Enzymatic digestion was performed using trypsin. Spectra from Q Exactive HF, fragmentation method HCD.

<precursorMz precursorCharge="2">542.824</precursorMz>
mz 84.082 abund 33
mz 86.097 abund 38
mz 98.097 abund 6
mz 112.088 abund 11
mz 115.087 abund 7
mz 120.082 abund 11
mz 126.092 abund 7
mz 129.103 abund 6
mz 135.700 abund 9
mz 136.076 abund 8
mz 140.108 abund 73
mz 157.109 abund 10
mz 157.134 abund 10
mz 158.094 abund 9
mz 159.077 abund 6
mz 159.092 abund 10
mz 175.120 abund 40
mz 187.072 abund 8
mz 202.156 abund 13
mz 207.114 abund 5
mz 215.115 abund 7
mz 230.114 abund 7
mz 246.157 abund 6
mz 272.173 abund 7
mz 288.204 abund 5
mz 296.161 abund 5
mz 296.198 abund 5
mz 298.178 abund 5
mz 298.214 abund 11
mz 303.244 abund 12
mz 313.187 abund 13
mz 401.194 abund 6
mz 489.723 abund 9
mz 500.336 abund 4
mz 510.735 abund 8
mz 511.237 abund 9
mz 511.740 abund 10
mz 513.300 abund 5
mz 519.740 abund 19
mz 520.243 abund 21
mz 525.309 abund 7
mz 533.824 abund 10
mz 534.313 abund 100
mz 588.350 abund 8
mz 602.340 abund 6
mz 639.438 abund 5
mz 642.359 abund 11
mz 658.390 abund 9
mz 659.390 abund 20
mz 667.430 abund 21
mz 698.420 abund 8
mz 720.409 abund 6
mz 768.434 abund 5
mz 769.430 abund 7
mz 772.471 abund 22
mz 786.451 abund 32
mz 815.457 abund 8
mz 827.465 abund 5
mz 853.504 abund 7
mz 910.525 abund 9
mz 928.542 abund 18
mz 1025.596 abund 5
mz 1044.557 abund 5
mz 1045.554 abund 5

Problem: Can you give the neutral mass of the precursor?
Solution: From (m/z − 1.00728) × 2 we get 1083.633 Da.

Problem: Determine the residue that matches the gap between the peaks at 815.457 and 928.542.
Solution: The gap amounts to 113.085; the matching residue is leucine or isoleucine (L/I) at residue mass 113.084.

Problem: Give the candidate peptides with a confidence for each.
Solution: RLNVK[+56.0262]WGR, probability 0.90

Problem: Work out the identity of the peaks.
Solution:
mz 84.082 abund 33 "none"
mz 86.097 abund 38 "Imm-L/I"
mz 98.097 abund 6 "none"
mz 112.088 abund 11 "Imm-R-NH3"
mz 115.087 abund 7 "none"
mz 120.082 abund 11 "none"
mz 126.092 abund 7 "none"
mz 129.103 abund 6 "none"
mz 135.700 abund 9 "none"
mz 136.076 abund 8 "none"
mz 140.108 abund 73 "none"
mz 157.109 abund 10 "y1-H2O"
mz 157.134 abund 10 "none"
mz 158.094 abund 9 "y1-NH3"
mz 159.077 abund 6 "none"
mz 159.092 abund 10 "Imm-W"
mz 175.120 abund 40 "y1"
mz 187.072 abund 8 "none"
mz 202.156 abund 13 "none"
mz 207.114 abund 5 "none"
mz 215.115 abund 7 "y2-NH3"
mz 230.114 abund 7 "none"
mz 246.157 abund 6 "none"
mz 272.173 abund 7 "none"
mz 288.204 abund 5 "none"
mz 296.161 abund 5 "none"
mz 296.198 abund 5 "none"
mz 298.178 abund 5 "none"
mz 298.214 abund 11 "none"
mz 303.244 abund 12 "none"
mz 313.187 abund 13 "none"
mz 401.194 abund 6 "y3-NH3"
mz 489.723 abund 9 "none"
mz 500.336 abund 4 "none"
mz 510.735 abund 8 "none"
mz 511.237 abund 9 "none"
mz 511.740 abund 10 "none"
mz 513.300 abund 5 "none"
mz 519.740 abund 19 "none"
mz 520.243 abund 21 "none"
mz 525.309 abund 7 "none"
mz 533.824 abund 10 "parent-H2O 2+"
mz 534.313 abund 100 "parent-NH3 2+"
mz 588.350 abund 8 "none"
mz 602.340 abund 6 "y4"
mz 639.438 abund 5 "a5"
mz 642.359 abund 11 "none"
mz 658.390 abund 9 "none"
mz 659.390 abund 20 "none"
mz 667.430 abund 21 "b5"
mz 698.420 abund 8 "none"
mz 720.409 abund 6 "none"
mz 768.434 abund 5 "none"
mz 769.430 abund 7 "none"
mz 772.471 abund 22 "none"
mz 786.451 abund 32 "none"
mz 815.457 abund 8 "y6"
mz 827.465 abund 5 "none"
mz 853.504 abund 7 "b6"
mz 910.525 abund 9 "b7"
mz 928.542 abund 18 "y7"
mz 1025.596 abund 5 "none"
mz 1044.557 abund 5 "none"
mz 1045.554 abund 5 "none"

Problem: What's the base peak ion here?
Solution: Identity of m/z 534.313: parent-NH3 2+ - the whole peptide after loss of ammonia.

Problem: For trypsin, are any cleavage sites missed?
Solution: Missed cleavages: 1; C-terminal to R1.

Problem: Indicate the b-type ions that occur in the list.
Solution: b5, b6 and b7.